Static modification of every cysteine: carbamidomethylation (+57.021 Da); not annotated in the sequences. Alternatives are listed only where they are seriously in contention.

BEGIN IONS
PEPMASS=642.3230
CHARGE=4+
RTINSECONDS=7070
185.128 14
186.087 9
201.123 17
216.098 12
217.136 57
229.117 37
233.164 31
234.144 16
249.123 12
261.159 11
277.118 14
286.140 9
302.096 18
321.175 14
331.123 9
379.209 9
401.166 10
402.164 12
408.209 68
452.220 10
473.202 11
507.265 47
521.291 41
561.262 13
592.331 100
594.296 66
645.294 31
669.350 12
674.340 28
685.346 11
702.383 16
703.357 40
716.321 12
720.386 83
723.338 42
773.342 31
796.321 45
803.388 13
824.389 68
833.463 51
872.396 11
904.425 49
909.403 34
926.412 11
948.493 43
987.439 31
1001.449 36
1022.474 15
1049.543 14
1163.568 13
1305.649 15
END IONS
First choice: MIDEGVAGVEFIAANTDIQALSSSK (very high)
Theoretical neutral mass: 2565.2632 Da
Mass error: -0.1 ppm
Explained intensity: 63%
Cleavages seen: 16 of 24
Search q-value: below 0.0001
Protein's organism: Streptococcus mutans
Assignments: 234.14 (y2+), 321.18 (y3+), 408.21 (y4+), 521.29 (y5+), 592.33 (y6+), 720.39 (y7+), 833.46 (y8+), 948.49 (y9+), 1049.54 (y10+), 1163.57 (y11+), 1305.65 (y13+), 645.29 (b6+), 716.32 (b7+), 773.34 (b8+), 872.40 (b9+), 1001.45 (b10+), 702.38 (y7-H2O+), 703.36 (y7-NH3+), 217.14 (a2+), 185.13 (internal IA), 186.09 (internal AN), 201.12 (internal LS), 216.10 (internal NT), 229.12 (internal ID), 233.16 (internal FI-CO), 249.12 (internal EF-CO), 261.16 (internal FI), 277.12 (internal EF), 286.14 (internal EGV), 302.10 (internal DEG), 331.12 (internal NTD), 401.17 (internal DEGV)

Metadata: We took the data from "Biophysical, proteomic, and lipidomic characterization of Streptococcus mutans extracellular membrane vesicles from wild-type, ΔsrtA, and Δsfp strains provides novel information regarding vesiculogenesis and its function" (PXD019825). Sample source (organism): Streptococcus mutans serotype C. Experimental condition: material: cytoplasmic membrane; medium: Terleckyj defined medium; genotype: srtA deletion. Protease for the digest: trypsin. The instrument used was Q Exactive HF.